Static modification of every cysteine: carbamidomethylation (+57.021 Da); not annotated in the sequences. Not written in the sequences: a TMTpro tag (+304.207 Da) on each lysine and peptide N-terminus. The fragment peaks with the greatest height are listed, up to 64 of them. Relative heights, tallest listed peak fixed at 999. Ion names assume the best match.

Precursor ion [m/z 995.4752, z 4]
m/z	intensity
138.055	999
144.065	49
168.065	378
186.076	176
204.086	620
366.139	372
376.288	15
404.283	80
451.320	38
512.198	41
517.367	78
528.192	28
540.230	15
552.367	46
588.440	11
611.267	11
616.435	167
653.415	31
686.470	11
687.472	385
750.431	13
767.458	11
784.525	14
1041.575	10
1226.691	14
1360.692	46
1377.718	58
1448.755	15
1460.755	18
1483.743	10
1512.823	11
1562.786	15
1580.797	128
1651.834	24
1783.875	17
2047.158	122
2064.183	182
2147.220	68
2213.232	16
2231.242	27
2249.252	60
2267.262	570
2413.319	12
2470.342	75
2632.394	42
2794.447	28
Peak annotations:
mz,ion
138.055,oxonium HexNAc fragment
144.065,oxonium HexNAc fragment
168.065,oxonium HexNAc-2H2O
186.076,oxonium HexNAc-H2O
204.086,oxonium HexNAc
366.139,oxonium HexHexNAc
376.288,a1
404.283,b1
451.320,y1
512.198,oxonium HexHexNAcFuc
517.367,b2
528.192,oxonium Hex2HexNAc
540.230,PPSEE internal
552.367,y2
588.440,a3
611.267,PPSEEA internal
616.435,b3
653.415,y3
687.472,b4
750.431,y4-NH3
767.458,y4
784.525,b5
1226.691,b9
1360.692,y10-NH3
1377.718,y10
1448.755,y11
1512.823,b12
2064.183,Y0
2267.262,Y1
2413.319,Y1+Fuc
2470.342,Y2
2632.394,Y3
2794.447,Y4
Suggested sequence: VLVAPPSEEANTTK carrying about 1915 Da of N-glycan of unsettled composition (prob. 0.90)
Neutral mass: 3977.872 Da

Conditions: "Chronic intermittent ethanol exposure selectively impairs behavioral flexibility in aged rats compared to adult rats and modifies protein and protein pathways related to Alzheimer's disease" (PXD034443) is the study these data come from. The analysed material came from Rattus norvegicus. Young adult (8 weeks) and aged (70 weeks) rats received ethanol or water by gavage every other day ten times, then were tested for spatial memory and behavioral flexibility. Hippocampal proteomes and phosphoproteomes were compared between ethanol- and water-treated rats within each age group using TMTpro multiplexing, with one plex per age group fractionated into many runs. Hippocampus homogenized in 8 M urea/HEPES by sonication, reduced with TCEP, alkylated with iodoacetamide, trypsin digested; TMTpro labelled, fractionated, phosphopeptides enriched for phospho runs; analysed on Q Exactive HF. Proteins were digested with trypsin. Data acquired on Q Exactive HF.